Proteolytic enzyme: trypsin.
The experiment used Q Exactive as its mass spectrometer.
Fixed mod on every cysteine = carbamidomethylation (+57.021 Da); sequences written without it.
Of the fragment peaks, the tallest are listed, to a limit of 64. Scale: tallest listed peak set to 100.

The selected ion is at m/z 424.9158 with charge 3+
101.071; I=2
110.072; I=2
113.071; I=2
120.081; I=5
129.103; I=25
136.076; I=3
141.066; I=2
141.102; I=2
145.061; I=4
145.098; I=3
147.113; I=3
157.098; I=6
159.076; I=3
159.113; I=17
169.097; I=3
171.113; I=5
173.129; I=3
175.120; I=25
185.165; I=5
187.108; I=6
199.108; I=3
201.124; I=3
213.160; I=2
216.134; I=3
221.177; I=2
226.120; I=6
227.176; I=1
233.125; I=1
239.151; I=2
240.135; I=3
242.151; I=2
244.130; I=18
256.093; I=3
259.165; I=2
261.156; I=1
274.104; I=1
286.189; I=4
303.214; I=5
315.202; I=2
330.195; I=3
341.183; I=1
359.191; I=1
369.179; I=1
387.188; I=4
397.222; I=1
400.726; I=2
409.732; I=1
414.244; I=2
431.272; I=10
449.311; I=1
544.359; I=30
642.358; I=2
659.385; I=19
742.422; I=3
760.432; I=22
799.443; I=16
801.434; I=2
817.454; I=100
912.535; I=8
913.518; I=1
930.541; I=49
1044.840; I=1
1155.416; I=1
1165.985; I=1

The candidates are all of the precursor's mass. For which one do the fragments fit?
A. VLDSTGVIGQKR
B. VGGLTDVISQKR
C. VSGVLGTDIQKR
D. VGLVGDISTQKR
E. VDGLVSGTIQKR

C.

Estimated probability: 99%
Labelled peaks:
imm Q	101.071
internal-GV-CO	129.103
internal-GT-H2O	141.066
internal-SG	145.061
internal-GV	157.098
internal-GT	159.076
a2	159.113
b2-H2O	169.097
internal-LG	171.113
y1	175.120
internal-VL-CO	185.165
b2	187.108
internal-VL	213.160
a3	216.134
b3-H2O	226.120
internal-IQ	242.151
b3	244.130
internal-GTD-H2O	256.093
internal-GTD	274.104
y2-NH3	286.189
y2	303.214
y5++	330.195
internal-LGTD	387.188
y3-NH3	414.244
y3	431.272
y4	544.359
y5-NH3	642.358
y5	659.385
y6-H2O	742.422
y6	760.432
y7-H2O	799.443
y7	817.454
y8-H2O	912.535
y8-NH3	913.518
y8	930.541